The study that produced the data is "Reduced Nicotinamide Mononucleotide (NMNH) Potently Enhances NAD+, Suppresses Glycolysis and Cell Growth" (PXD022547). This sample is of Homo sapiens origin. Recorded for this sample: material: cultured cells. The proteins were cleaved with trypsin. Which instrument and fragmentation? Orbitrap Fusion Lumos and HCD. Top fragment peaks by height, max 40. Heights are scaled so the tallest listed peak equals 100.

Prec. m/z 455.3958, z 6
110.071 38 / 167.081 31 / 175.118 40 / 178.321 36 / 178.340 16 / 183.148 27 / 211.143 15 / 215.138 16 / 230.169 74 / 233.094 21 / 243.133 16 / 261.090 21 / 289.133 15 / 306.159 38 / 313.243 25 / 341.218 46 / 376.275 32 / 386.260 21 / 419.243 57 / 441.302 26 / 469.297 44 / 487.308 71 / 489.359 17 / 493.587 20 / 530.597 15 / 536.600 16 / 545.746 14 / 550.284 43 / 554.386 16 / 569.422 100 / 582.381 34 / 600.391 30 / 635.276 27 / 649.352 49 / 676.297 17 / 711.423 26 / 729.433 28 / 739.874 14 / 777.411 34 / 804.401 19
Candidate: EK[+229.1629]LEMEMEAARHEHQVMLMR
Estimated probability: 0.99
Formula: C111[13C]4H192N33[15N]O34S4
Calculated mass: 2726.3328 Da
Intensity explained: 61%
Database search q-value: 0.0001
Protein match: Non-POU domain-containing octamer-binding protein (NONO, Q15233)
Position in protein: 294-313
Species: Homo sapiens
Observed mass: 2726.331 Da
Order not fixed by the main ion series: E1-K2, M5-M7, A9-H14
Peak annotations: H immonium at 110.07; y1 at 175.12; LE-CO internal at 215.14; whole tag at 230.17; EM-CO internal at 233.09; LE internal at 243.13; EM internal at 261.09; y2-NH3 at 289.13; y2 at 306.16; y3 at 419.24; b2-H2O at 469.30; b2 at 487.31; y12^3 at 493.59; y13^3 at 536.60; y4 at 550.28; b3-H2O at 582.38; b3 at 600.39; y5 at 649.35; b4-H2O at 711.42; b4 at 729.43; y12^2 at 739.87; y6 at 777.41; y13^2 at 804.40